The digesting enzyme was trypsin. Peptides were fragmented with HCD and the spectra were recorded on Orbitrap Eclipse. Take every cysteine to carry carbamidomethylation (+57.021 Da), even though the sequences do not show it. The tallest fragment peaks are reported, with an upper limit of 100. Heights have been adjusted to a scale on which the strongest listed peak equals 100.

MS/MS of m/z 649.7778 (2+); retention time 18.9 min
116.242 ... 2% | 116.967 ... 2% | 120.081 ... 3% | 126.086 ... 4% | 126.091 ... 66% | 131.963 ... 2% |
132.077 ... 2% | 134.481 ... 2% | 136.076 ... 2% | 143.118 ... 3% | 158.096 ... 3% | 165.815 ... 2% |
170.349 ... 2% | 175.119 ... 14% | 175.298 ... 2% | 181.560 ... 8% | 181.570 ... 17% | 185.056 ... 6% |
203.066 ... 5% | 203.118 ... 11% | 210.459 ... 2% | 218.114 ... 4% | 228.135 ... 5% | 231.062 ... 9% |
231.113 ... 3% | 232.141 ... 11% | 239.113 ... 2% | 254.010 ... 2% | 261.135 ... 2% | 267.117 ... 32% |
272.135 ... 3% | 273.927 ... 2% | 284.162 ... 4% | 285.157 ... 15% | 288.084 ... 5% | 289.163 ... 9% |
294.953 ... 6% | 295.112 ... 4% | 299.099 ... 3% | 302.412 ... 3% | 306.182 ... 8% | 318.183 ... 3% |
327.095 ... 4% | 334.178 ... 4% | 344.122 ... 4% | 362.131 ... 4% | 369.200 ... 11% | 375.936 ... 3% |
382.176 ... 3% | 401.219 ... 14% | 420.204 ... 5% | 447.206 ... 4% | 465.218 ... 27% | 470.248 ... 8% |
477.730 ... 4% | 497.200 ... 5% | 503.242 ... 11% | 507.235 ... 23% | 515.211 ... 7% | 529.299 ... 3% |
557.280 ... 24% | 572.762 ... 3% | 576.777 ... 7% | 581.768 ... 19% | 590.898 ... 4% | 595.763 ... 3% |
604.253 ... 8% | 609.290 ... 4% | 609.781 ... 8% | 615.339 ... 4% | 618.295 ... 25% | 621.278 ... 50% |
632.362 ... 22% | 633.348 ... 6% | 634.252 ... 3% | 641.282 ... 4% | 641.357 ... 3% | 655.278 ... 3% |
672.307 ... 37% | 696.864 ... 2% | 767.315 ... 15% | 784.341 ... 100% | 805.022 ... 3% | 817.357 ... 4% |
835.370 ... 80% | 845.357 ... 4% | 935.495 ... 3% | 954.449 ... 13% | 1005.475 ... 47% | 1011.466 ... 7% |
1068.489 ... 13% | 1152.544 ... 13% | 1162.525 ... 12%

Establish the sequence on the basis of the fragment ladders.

From precursor m/z 649.7778 and charge 2+, the neutral mass comes to 1297.541 Da.

Series: y; read from: C-terminus; start: water plus a proton (19.018):
y1 175.119: +156.101 = R
y2 289.163: +114.044 = N
y3 420.204: +131.041 = M
y4 507.235: +87.031 = S
y5 621.278: +114.043 = N
y6 784.341: +163.063 = Y
y(n) 954.449: +170.108 = a gap (could be A + V, or G + L/I, in either order)
y(n) 1011.466: +57.017 = G
y(n) 1068.489: +57.023 = G
Interval from the last y ion to the full peptide (MH+): 230.06 = possibly D + D

b series (read from the N-terminus; start 1.007, a proton):
b2 231.062: +230.055 = possibly D + D
b3 288.084: +57.022 = G
b5 515.211: +227.127 = a gap (could be A + R, or L/I + N, or Q + V, in either order)

What the steps support is [230.055]GG[170.108]YNSMNR; they leave the rest open.

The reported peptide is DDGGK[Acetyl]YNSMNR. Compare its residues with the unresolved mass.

Gap 230.055 -> DD (230.054)
Gap 170.108 -> K[Acetyl] (170.106)
Whole peptide: calculated 1297.536 Da, measured 1297.541.

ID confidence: 99%
Peak labels: 175.12 y1, 289.16 y2, 420.20 y3, 507.24 y4, 621.28 y5, 784.34 y6, 954.45 y7, 477.73 y7++, 1011.47 y8, 1068.49 y9, 231.06 b2, 288.08 b3, 515.21 b5, 272.14 y2-NH3, 604.25 y5-NH3, 767.32 y6-NH3, 327.10 b4-H2O, 497.20 b5-H2O, 203.07 a2, 285.16 GGK[Acetyl] internal, 126.09 imm(K(ac)-NH3), 136.08 imm(Y), 143.12 imm(K(ac))